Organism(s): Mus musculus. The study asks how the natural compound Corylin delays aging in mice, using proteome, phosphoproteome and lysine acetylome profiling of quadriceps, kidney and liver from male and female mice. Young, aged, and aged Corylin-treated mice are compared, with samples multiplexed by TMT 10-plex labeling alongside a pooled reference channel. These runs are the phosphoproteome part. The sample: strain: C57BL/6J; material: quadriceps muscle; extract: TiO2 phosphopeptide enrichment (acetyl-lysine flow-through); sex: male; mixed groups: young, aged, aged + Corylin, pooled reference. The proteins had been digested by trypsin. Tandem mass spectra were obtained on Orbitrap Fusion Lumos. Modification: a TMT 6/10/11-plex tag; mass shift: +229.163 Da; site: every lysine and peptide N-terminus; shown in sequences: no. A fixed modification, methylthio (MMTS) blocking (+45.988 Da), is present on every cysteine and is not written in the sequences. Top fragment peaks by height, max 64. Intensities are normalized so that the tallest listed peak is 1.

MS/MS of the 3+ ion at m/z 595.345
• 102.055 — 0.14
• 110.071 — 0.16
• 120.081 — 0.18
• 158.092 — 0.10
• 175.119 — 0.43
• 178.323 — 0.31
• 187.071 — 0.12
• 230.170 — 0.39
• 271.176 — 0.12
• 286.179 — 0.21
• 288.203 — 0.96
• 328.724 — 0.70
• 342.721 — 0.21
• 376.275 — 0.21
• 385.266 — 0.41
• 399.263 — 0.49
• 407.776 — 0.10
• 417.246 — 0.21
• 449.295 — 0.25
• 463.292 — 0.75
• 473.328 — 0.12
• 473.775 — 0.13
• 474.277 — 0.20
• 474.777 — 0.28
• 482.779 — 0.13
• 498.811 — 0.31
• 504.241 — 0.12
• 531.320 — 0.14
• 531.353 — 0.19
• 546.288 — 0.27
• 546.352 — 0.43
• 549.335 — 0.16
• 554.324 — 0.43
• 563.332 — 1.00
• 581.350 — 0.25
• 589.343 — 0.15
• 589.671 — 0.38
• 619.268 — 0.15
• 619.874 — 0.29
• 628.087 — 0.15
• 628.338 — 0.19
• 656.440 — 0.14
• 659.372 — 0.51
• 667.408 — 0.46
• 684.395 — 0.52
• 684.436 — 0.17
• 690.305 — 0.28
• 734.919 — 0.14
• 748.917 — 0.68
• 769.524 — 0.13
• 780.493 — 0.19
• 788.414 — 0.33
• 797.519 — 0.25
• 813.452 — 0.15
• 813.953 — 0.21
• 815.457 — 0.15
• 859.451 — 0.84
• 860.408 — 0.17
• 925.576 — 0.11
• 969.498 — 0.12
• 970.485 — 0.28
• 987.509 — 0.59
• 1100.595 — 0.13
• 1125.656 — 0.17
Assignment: RANLLQAEIEELR 99%
Modified residues: only the fixed ones
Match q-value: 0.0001
Order not shown by the fragments: R1-N3
Explained peaks: 102.055 (imm. E), 158.092 (y1-NH3), 175.119 (y1), 230.170 (whole tag), 271.176 (y2-NH3), 286.179 (b3^2), 288.203 (y2), 342.721 (b4^2), 399.263 (b5^2), 417.246 (y3), 463.292 (b6^2), 498.811 (b7^2), 546.288 (y4), 554.324 (b3-NH3), 563.332 (b8^2), 589.343 (precursor-H2O^3), 589.671 (precursor-NH3^3), 619.874 (b9^2), 656.440 (a4), 659.372 (y5), 667.408 (b4-NH3), 684.395 (b10^2), 684.436 (b4), 748.917 (b11^2), 769.524 (a5), 780.493 (b5-NH3), 788.414 (y6), 797.519 (b5), 859.451 (y7), 925.576 (b6), 969.498 (y8-H2O), 970.485 (y8-NH3), 987.509 (y8), 1100.595 (y9), 1125.656 (b8)